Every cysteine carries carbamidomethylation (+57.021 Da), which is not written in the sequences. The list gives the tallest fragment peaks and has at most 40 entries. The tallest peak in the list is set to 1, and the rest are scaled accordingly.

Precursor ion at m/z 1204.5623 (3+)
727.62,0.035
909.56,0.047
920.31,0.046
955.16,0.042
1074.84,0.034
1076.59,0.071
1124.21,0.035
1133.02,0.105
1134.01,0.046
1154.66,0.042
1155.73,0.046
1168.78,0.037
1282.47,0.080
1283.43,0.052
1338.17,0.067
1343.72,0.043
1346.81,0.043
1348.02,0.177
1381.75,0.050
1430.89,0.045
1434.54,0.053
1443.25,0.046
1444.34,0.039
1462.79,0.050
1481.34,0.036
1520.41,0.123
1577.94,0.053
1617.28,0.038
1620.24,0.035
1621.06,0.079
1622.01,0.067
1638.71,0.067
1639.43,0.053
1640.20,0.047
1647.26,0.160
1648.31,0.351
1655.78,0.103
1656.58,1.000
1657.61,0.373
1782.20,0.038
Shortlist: {"DEIQQLSLKVFESVYKNQNQGNESSGDNSAPEG": 0.90}
Molecular formula: C151H235N43O60
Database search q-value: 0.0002
Protein: Iron-sulfur cluster biogenesis chaperone, mitochondrial (ssc1, P22774)
Position in protein: 639-671
Precursor neutral mass: 3610.665 Da
Explained peaks:
| m/z | ion |
|---|---|
| 909.56 | b8-H2O |
| 920.31 | y10 |
| 1133.02 | b19++ |
| 1154.66 | b10 |
| 1282.47 | b22++ |
| 1346.81 | b23++ |
| 1430.89 | b12 |
| 1443.25 | y27++ |
| 1620.24 | b29++ |
| 1647.26 | b30-NH3++ or b30-H2O++ |
| 1655.78 | b30++ |

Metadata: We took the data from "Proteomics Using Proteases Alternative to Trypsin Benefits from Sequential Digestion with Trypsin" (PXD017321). The specimen is from Schizosaccharomyces pombe OY26. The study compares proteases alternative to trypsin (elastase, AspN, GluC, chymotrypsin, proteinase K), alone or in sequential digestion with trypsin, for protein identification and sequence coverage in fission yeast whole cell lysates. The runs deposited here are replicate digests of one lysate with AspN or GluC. Sample details: strain: oy26; material: whole cell lysate; extract: in-gel digest with AspN. The digesting enzyme was Asp-N. Mass spectrometer LTQ Orbitrap Elite, fragmentation CID. Expect fragment mass errors of up to 0.5 m/z.